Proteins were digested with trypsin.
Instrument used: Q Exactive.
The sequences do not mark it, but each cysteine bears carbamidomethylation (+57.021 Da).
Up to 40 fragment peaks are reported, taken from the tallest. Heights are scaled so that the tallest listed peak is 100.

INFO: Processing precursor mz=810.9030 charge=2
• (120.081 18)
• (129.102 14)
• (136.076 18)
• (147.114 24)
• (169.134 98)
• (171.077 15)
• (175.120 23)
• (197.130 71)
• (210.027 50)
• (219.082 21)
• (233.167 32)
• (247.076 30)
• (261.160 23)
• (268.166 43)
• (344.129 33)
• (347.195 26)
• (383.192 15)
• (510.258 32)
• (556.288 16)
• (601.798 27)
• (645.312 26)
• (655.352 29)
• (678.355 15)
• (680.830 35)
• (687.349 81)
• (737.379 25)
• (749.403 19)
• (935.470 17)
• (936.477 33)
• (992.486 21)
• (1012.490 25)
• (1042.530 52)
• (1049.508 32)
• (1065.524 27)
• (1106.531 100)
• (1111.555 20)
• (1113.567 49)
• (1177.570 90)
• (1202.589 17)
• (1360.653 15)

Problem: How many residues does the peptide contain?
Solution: It contains 14 residues.

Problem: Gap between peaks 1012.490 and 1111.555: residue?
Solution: Delta = 99.065; match: valine (V) (residue mass 99.068).

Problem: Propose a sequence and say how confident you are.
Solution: {"FLASHEAQQVYAEK": "very high, 99%"}

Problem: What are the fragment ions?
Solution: {"y12^2": 680.830, "y8": 936.477, "a2": 233.167, "y4": 510.258, "y9": 1065.524, "y10^2": 601.798, "y11^2": 645.312, "y3": 347.195, "y6": 737.379, "b9": 1012.490, "y1": 147.114, "b2": 261.160, "b10": 1111.555, "imm(F)": 120.081, "imm(Y)": 136.076, "y10": 1202.589, "b5": 556.288, "y12": 1360.653, "y1-H2O": 129.102}
Likely interfering peptide: DMPVAGGGGEAAM[Oxidation]TALR/2 at m/z 810.38, with y1 175.120, b2 247.076, b3 344.129, y7 749.403, y9 935.470, y10 992.486, y11 1049.508, y12 1106.531, y13 1177.570